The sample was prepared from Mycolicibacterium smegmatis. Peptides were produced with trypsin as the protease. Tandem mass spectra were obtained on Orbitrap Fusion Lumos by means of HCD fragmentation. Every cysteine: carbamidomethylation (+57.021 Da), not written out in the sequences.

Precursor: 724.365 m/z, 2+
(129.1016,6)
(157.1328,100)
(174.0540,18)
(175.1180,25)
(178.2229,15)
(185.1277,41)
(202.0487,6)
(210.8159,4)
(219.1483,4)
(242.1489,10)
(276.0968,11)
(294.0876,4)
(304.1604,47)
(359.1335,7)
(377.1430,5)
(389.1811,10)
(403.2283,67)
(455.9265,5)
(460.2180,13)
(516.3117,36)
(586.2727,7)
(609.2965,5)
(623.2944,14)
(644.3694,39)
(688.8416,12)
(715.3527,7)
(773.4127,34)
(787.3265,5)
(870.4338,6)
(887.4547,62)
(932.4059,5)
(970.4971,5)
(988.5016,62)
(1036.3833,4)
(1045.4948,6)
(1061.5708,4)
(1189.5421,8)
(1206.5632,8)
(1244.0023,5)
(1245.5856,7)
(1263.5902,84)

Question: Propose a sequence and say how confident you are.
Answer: {"ALGW(diox)TNEQIVER": "probable"}

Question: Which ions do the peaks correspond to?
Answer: 157.1328 [a(2)], 175.1180 [y(1)], 185.1277 [b(2)], 242.1489 [b(3)], 276.0968 [internal-GW(diox)], 304.1604 [y(2)], 359.1335 [internal-GW(diox)T-H2O], 377.1430 [internal-GW(diox)T], 389.1811 [internal-LGW(diox)], 403.2283 [y(3)], 460.2180 [b(4)], 516.3117 [y(4)], 623.2944 [y(10)-H2O++], 644.3694 [y(5)], 688.8416 [y(11)++], 715.3527 [p-H2O++], 773.4127 [y(6)], 787.3265 [b(7)-NH3], 870.4338 [y(7)-NH3], 887.4547 [y(7)], 932.4059 [b(8)], 970.4971 [y(8)-H2O], 988.5016 [y(8)], 1045.4948 [b(9)], 1189.5421 [y(9)-NH3], 1206.5632 [y(9)], 1245.5856 [y(10)-H2O], 1263.5902 [y(10)]

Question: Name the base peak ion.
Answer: It is a(2) at m/z 157.1328: the first 2 residues (AL), charge 1+, minus CO.